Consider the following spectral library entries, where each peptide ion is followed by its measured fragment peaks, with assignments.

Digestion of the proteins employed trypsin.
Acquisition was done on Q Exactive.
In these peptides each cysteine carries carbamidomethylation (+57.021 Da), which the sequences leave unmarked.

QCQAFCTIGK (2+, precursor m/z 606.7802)
- mass=101.071; h=46; id=a_1
- mass=103.182; h=6
- mass=116.241; h=6
- mass=120.081; h=46; id=imm F
- mass=129.066; h=96
- mass=129.102; h=57; id=y_1-H2O
- mass=130.087; h=25; id=y_1-NH3
- mass=133.043; h=32; id=imm C(cam)
- mass=136.075; h=10
- mass=146.093; h=17
- mass=146.116; h=7
- mass=171.076; h=7
- mass=181.061; h=11
- mass=186.124; h=13; id=y_2-H2O
- mass=198.089; h=8
- mass=200.139; h=10
- mass=201.835; h=8
- mass=204.135; h=100; id=y_2
- mass=210.635; h=7
- mass=243.091; h=17
- mass=244.075; h=50
- mass=271.086; h=15; id=b_2-H2O
- mass=272.069; h=51; id=b_2-NH3
- mass=289.096; h=23; id=b_2
- mass=293.218; h=49
- mass=309.119; h=45
- mass=317.218; h=12; id=y_3
- mass=318.144; h=11
- mass=357.161; h=9
- mass=374.438; h=10
- mass=389.180; h=11
- mass=400.129; h=17; id=b_3-NH3
- mass=409.157; h=11; id=int(FCT)
- mass=418.267; h=20; id=y_4
- mass=470.181; h=15; id=b_4-H2O
- mass=471.167; h=23; id=b_4-NH3
- mass=578.296; h=17; id=y_5
- mass=622.270; h=11
- mass=679.128; h=12
- mass=686.267; h=11
- mass=725.368; h=24; id=y_6
- mass=727.337; h=12
- mass=796.398; h=40; id=y_7
- mass=878.338; h=18; id=b_7-H2O
Estimated confidence: 99%

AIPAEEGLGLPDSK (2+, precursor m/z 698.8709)
- mass=102.056; h=3; id=imm E
- mass=110.072; h=7
- mass=111.995; h=3
- mass=112.004; h=3
- mass=120.081; h=3
- mass=125.266; h=2
- mass=129.103; h=18; id=y_1-H2O
- mass=130.087; h=4; id=y_1-NH3
- mass=136.076; h=5
- mass=141.103; h=51; id=int(PA-CO)
- mass=147.114; h=10; id=y_1
- mass=157.062; h=2
- mass=157.134; h=42; id=a_2
- mass=169.097; h=43; id=int(PA)
- mass=173.093; h=4; id=int(AE-CO)
- mass=175.119; h=5
- mass=185.128; h=5; id=b_2
- mass=199.181; h=4
- mass=201.088; h=4; id=int(AE)
- mass=213.087; h=10; id=int(PD)
- mass=216.135; h=4; id=y_2-H2O
- mass=227.174; h=2
- mass=230.078; h=7
- mass=234.145; h=51; id=y_2
- mass=259.093; h=3; id=int(EE)
- mass=298.141; h=32; id=int(PAE)
- mass=300.121; h=6; id=int(PDS)
- mass=389.633; h=2
- mass=427.183; h=9; id=int(PAEE)
- mass=428.216; h=6; id=y_4-H2O
- mass=446.224; h=100; id=y_4
- mass=447.997; h=3
- mass=468.209; h=3
- mass=484.202; h=3; id=int(PAEEG)
- mass=513.252; h=3
- mass=559.313; h=4; id=y_5
- mass=569.294; h=3
- mass=577.275; h=3
- mass=577.758; h=3
- mass=597.296; h=5
- mass=607.311; h=1
- mass=616.330; h=27; id=y_6
- mass=636.299; h=6
- mass=654.308; h=7
- mass=668.314; h=3
- mass=719.333; h=4
- mass=739.402; h=8
- mass=767.394; h=3
- mass=786.434; h=22; id=y_8
- mass=915.475; h=12; id=y_9
- mass=1044.519; h=12; id=y_10
- mass=1115.550; h=19; id=y_11
- mass=1212.600; h=11; id=y_12
Estimated confidence: 99%

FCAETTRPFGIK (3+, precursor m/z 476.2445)
- mass=102.053; h=2
- mass=110.072; h=3
- mass=113.072; h=2
- mass=116.017; h=1
- mass=120.081; h=100; id=imm F
- mass=129.103; h=9; id=y_1-H2O
- mass=130.087; h=14; id=y_1-NH3
- mass=133.043; h=6; id=imm C(cam)
- mass=136.076; h=1
- mass=141.067; h=2
- mass=143.119; h=1
- mass=146.097; h=2
- mass=147.113; h=12; id=y_1
- mass=155.082; h=2
- mass=159.059; h=1
- mass=165.102; h=22
- mass=173.092; h=6; id=int(AE-CO)
- mass=187.054; h=4
- mass=191.118; h=9
- mass=201.087; h=4; id=int(AE)
- mass=204.081; h=12; id=int(CA-CO)
- mass=205.102; h=6
- mass=217.098; h=2
- mass=217.135; h=2; id=int(PF-CO)
- mass=219.113; h=2
- mass=226.119; h=1
- mass=232.075; h=5; id=int(CA)
- mass=245.130; h=1; id=int(PF)
- mass=260.198; h=1; id=y_2
- mass=280.113; h=2; id=a_2
- mass=291.081; h=2
- mass=302.150; h=2; id=int(PFG)
- mass=308.107; h=2; id=b_2
- mass=317.219; h=2; id=y_3
- mass=361.119; h=3; id=int(CAE)
- mass=387.241; h=2
- mass=460.276; h=2; id=y_8++
- mass=559.291; h=2
- mass=561.339; h=4; id=y_5
- mass=631.817; h=1; id=y_11-NH3++
- mass=660.348; h=2
- mass=745.436; h=3
- mass=789.391; h=3
- mass=818.497; h=3; id=y_7
- mass=832.428; h=2
- mass=860.424; h=9
- mass=874.482; h=3
- mass=902.501; h=2
- mass=919.538; h=8; id=y_8
- mass=920.529; h=5
- mass=945.517; h=11
- mass=973.513; h=2
- mass=1020.447; h=3
- mass=1030.564; h=4; id=y_9-H2O
- mass=1048.582; h=10; id=y_9
- mass=1105.550; h=3
- mass=1106.539; h=2
- mass=1119.616; h=13; id=y_10
- mass=1133.532; h=1
- mass=1279.648; h=5; id=y_11
Estimated confidence: 99%

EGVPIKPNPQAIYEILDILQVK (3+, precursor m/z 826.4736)
- mass=183.149; h=20; id=int(PI-CO)
- mass=185.165; h=17
- mass=187.071; h=45; id=b_2
- mass=211.144; h=8; id=int(PI)
- mass=212.104; h=8; id=int(PN)
- mass=213.160; h=25
- mass=228.134; h=7; id=int(QV)
- mass=229.119; h=8; id=int(LD)
- mass=235.094; h=8
- mass=240.134; h=15
- mass=242.150; h=15; id=int(LQ)
- mass=243.134; h=5; id=int(EI)
- mass=246.182; h=15; id=y_2
- mass=249.160; h=6; id=int(IY-CO)
- mass=265.119; h=6; id=int(YE-CO)
- mass=277.155; h=7; id=int(IY)
- mass=282.182; h=6
- mass=286.140; h=24; id=b_3
- mass=293.113; h=24; id=int(YE)
- mass=297.156; h=8; id=int(PQA)
- mass=332.711; h=16
- mass=339.239; h=10; id=int(PIK)
- mass=342.203; h=21; id=int(ILD)
- mass=357.214; h=9; id=y_3-NH3
- mass=374.240; h=22; id=y_3
- mass=391.148; h=8
- mass=406.198; h=18; id=int(IYE)
- mass=415.233; h=6
- mass=423.747; h=19
- mass=451.229; h=20
- mass=480.284; h=6
- mass=487.324; h=27; id=y_4
- mass=508.253; h=5; id=int(PNPQA)
- mass=530.793; h=7; id=b_10++
- mass=537.242; h=6
- mass=545.330; h=6
- mass=550.337; h=18; id=int(PIKPN)
- mass=557.307; h=6; id=b_11-H2O++
- mass=600.409; h=33; id=y_5
- mass=624.375; h=5; id=b_6
- mass=634.309; h=8
- mass=636.349; h=7
- mass=711.452; h=17
- mass=715.436; h=65; id=y_6
- mass=749.433; h=10
- mass=775.447; h=57
- mass=817.454; h=10; id=b_8-H2O
- mass=828.522; h=53; id=y_7
- mass=835.465; h=11; id=b_8
- mass=846.483; h=84
- mass=907.443; h=7
- mass=941.600; h=43; id=y_8
- mass=959.564; h=30
- mass=1043.535; h=11
- mass=1070.640; h=24; id=y_9
- mass=1084.620; h=5
- mass=1131.616; h=100; id=b_11
- mass=1175.555; h=5
- mass=1233.708; h=76; id=y_10
- mass=1244.697; h=6; id=b_12
- mass=1251.674; h=8
- mass=1261.587; h=7
- mass=1543.185; h=23
- mass=2026.357; h=7
Estimated confidence: 99%

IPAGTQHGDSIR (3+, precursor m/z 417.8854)
- mass=101.070; h=16; id=imm Q
- mass=102.055; h=2
- mass=110.071; h=63; id=imm H
- mass=113.071; h=3
- mass=115.087; h=2
- mass=129.065; h=3; id=int(AG)
- mass=129.102; h=49
- mass=130.086; h=9
- mass=136.075; h=19
- mass=141.065; h=7
- mass=141.102; h=36; id=int(PA-CO)
- mass=147.042; h=2
- mass=147.112; h=12
- mass=158.092; h=7; id=y_1-NH3
- mass=169.096; h=13; id=int(PA)
- mass=175.118; h=32; id=y_1
- mass=183.132; h=2
- mass=183.148; h=9; id=a_2
- mass=184.107; h=3
- mass=195.413; h=2
- mass=201.123; h=2; id=int(SI)
- mass=212.102; h=10; id=int(TQ-H2O)
- mass=215.527; h=2
- mass=218.148; h=9
- mass=221.103; h=4
- mass=225.856; h=2
- mass=226.117; h=9; id=int(PAG)
- mass=229.130; h=5
- mass=230.112; h=6; id=int(TQ)
- mass=249.096; h=2
- mass=249.120; h=2
- mass=277.119; h=4
- mass=309.155; h=9
- mass=310.115; h=2; id=int(HGD)
- mass=327.166; h=8; id=int(PAGT)
- mass=331.231; h=2
- mass=343.174; h=2
- mass=344.192; h=4
- mass=375.234; h=38; id=y_3
- mass=380.526; h=2
- mass=389.688; h=3
- mass=390.206; h=3
- mass=397.697; h=4; id=y_7-H2O++
- mass=437.208; h=3
- mass=442.938; h=5
- mass=442.995; h=3
- mass=448.222; h=2; id=y_8-H2O++
- mass=455.219; h=4; id=int(PAGTQ)
- mass=490.257; h=10; id=y_4
- mass=495.225; h=7
- mass=547.280; h=80; id=y_5
- mass=573.436; h=3
- mass=599.311; h=3
- mass=607.268; h=3
- mass=607.352; h=4
- mass=684.340; h=100; id=y_6
- mass=795.379; h=39; id=y_7-NH3
- mass=812.395; h=11; id=y_7
- mass=913.438; h=5; id=y_8
- mass=952.449; h=14; id=y_9-H2O
- mass=970.465; h=45; id=y_9
- mass=1023.496; h=11; id=y_10-H2O
- mass=1041.492; h=68; id=y_10
- mass=1138.548; h=19; id=y_11
Estimated confidence: 99%